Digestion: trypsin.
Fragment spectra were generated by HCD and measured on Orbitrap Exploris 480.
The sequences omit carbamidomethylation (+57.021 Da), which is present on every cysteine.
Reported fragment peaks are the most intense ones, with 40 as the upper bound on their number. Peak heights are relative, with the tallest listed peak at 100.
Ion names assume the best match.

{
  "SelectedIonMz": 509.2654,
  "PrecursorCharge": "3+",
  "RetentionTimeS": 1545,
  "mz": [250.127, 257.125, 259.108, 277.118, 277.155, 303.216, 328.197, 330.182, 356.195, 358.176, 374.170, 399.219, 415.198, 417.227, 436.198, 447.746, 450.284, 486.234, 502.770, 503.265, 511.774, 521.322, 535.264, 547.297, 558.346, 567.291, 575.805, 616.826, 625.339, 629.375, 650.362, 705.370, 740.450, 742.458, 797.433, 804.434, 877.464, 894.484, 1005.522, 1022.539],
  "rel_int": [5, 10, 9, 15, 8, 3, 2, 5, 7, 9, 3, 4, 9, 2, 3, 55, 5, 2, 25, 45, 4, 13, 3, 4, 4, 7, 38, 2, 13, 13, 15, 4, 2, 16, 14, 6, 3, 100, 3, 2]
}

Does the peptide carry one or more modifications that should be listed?
No, there is none to report.

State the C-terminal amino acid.
Arginine [R].

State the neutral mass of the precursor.
In daltons, 1524.774, from (m/z − 1.00728) × 3.

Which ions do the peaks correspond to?
303.216 = y2+ +KR, 450.284 = y3+ +F, 521.322 = y4+ +A, 650.362 = y5+ +E, 797.433 = y6+ +F, 399.219 = y6++, 894.484 = y7+ +P, 447.746 = y7++, 1022.539 = y8+ +Q, 511.774 = y8++, 547.297 = y9++ +A, 575.805 = y10++ +G, 625.339 = y11++ +V, 417.227 = y11+++, 277.118 = b2+ +EF, 877.464 = y7-NH3+, 1005.522 = y8-NH3+, 502.770 = y8-H2O++, 567.291 = y10-NH3++, 616.826 = y11-NH3++, 259.108 = b2-H2O+, 358.176 = b3-H2O+, 415.198 = b4-H2O+, 486.234 = b5-H2O+, 503.265 = parent-H2O+++, 257.125 = int(GAQ), 356.195 = int(VGAQ), 374.170 = int(PFE)

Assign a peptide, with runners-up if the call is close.
1. EFVGAQPFEAFKR [0.99]